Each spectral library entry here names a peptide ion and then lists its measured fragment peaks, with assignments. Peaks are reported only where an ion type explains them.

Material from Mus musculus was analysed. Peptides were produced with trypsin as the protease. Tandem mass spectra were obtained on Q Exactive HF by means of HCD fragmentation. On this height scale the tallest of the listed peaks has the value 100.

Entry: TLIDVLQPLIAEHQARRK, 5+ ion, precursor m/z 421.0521
• (101.071 : 32) = immonium Q
• (110.072 : 3) = immonium H
• (129.103 : 9) = y1-H2O+
• (130.087 : 7) = y1-NH3+
• (147.113 : 10) = y1+
• (183.149 : 41) = internal PL-CO
• (187.144 : 33) = a2+
• (197.128 : 6) = b2-H2O+
• (211.144 : 22) = internal PL
• (215.139 : 19) = b2+
• (229.118 : 3) = internal ID
• (242.150 : 3) = internal LQ
• (328.187 : 8) = internal IDV
• (370.218 : 3) = y9+++
• (389.724 : 3) = y6-NH3++
• (398.240 : 15) = y6++
• (407.914 : 3) = y10+++
• (425.238 : 7) = b4-H2O+
• (440.262 : 39) = y11+++
• (443.250 : 20) = b4+
• (462.762 : 12) = y7++
• (489.766 : 7) = y8-NH3++
• (498.279 : 58) = y8++
• (514.325 : 7) = a5+
• (524.309 : 20) = b5-H2O+
• (542.319 : 20) = b5+
• (546.310 : 10) = y9-NH3++
• (554.821 : 100) = y9++
• (602.850 : 3) = y10-NH3++
• (611.364 : 57) = y10++
• (651.371 : 2) = y11-NH3++
• (655.403 : 3) = b6+
• (659.892 : 16) = y11++
• (715.406 : 3) = y12-NH3++
Probability correct: 99%

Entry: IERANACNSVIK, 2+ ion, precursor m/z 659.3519
• (102.055 : 2) = immonium E
• (129.102 : 38) = y1-H2O+
• (130.086 : 28) = y1-NH3+
• (147.113 : 70) = y1+
• (242.186 : 8) = y2-H2O+
• (260.197 : 54) = y2+
• (399.235 : 2) = b3+
• (436.709 : 8) = b8++
• (446.301 : 2) = y4+
• (471.217 : 42) = b9-H2O++
• (480.223 : 31) = b9++
• (520.755 : 6) = b10-H2O++
• (538.289 : 14) = y10++
• (637.337 : 2) = b6-H2O+
• (650.342 : 13) = parent-H2O++
• (650.841 : 19) = parent-NH3++
• (655.356 : 2) = b6+
• (758.365 : 6) = b7+
• (872.403 : 11) = b8+
• (919.469 : 6) = y9+
• (941.427 : 22) = b9-H2O+
• (959.438 : 46) = b9+
• (1030.512 : 36) = a10+
• (1041.479 : 3) = b10-NH3+
• (1058.506 : 100) = b10+
• (1143.592 : 23) = a11+
• (1171.590 : 44) = b11+
Probability correct: 99%

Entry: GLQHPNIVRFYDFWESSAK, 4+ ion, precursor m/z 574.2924
• (101.071 : 15) = immonium Q
• (102.055 : 16) = immonium E
• (110.072 : 46) = immonium H
• (120.081 : 100) = immonium F
• (129.103 : 54) = y1-H2O+
• (130.086 : 24) = y1-NH3+
• (136.076 : 21) = immonium Y
• (143.118 : 87) = a2+
• (147.113 : 53) = y1+
• (159.092 : 76) = immonium W
• (171.113 : 18) = b2+
• (185.165 : 29) = internal IV-CO
• (201.123 : 20) = y2-NH3+
• (213.159 : 13) = internal IV
• (218.150 : 17) = y2+
• (228.134 : 30) = internal NI
• (266.124 : 10) = internal QH
• (345.659 : 10) = y6-NH3++
• (392.213 : 28) = y4+
• (436.232 : 12) = b4+
• (503.248 : 13) = y5-H2O+
• (521.259 : 36) = y5+
• (707.336 : 16) = y6+
• (720.873 : 54) = b12++
• (794.411 : 16) = b13++
• (794.910 : 30) = b13++ M+1
• (929.961 : 62) = y15++
Probability correct: 99%